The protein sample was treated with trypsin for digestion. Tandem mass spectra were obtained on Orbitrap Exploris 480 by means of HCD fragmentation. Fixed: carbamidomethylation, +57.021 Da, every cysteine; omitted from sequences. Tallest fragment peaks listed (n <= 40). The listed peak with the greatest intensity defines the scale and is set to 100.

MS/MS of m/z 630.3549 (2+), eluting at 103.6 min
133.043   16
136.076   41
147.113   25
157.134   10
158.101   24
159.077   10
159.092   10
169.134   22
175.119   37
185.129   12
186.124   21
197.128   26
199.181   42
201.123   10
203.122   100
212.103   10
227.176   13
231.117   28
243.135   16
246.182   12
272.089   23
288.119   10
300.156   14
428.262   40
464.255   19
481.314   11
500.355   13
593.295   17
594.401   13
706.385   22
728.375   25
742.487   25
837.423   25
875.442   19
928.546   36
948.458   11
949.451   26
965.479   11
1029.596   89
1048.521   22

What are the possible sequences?
MVTGELEVLLR, probability 0.99

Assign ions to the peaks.
175.119 -> y1, 203.122 -> a2, 231.117 -> b2, 288.119 -> internal TGE, 300.156 -> internal GEL, 500.355 -> y4, 742.487 -> y6, 928.546 -> y8, 1029.596 -> y9
Probably mixed in: VGKPVICATQMLESMVK, 3+, precursor 631.00. Ions: 147.113 -> y1, 246.182 -> y2, 464.255 -> y4, 481.314 -> b5, 593.295 -> y5, 594.401 -> b6, 706.385 -> y6, 837.423 -> y7, 965.479 -> y8